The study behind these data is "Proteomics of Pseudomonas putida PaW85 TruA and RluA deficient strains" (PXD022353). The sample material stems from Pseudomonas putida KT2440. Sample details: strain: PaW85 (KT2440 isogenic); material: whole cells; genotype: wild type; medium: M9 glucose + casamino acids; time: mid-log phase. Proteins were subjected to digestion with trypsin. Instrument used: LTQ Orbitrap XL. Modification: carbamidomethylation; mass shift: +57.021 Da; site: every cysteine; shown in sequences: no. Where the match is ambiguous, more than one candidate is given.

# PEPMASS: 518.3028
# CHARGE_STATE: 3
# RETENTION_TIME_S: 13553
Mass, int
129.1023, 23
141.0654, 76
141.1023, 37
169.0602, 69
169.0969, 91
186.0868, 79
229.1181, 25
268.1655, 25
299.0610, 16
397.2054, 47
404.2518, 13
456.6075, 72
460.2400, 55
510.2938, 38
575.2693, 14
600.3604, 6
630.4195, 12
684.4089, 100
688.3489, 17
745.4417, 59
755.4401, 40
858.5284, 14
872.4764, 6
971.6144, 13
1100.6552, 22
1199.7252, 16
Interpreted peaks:
ion	m/z
y1-H2O+	129.1023
int(PA-CO)	141.1023
b2-NH3+	169.0602
int(PA)	169.0969
b2+	186.0868
int(VE)	229.1181
int(PAV)	268.1655
int(PAVE)	397.2054
y3+	404.2518
y12+++	456.6075
int(PAVEI)	510.2938
y10++	600.3604
y5+	630.4195
y12++	684.4089
y6+	745.4417
y7+	858.5284
y8+	971.6144
y9+	1100.6552
y10+	1199.7252
Best match: ANPAVEIIDLLKEK
Match confidence: near certain, 99%
PTMs: none
Calculated monoisotopic mass: 1551.8872 Da
Intensity explained: 77%
Likely co-fragmented peptide: SLRDVIALLDPESK, 3+, precursor 519.29. Ions: y4+ 460.2400, y5+ 575.2693, y6+ 688.3489, b7+ 755.4401, y8+ 872.4764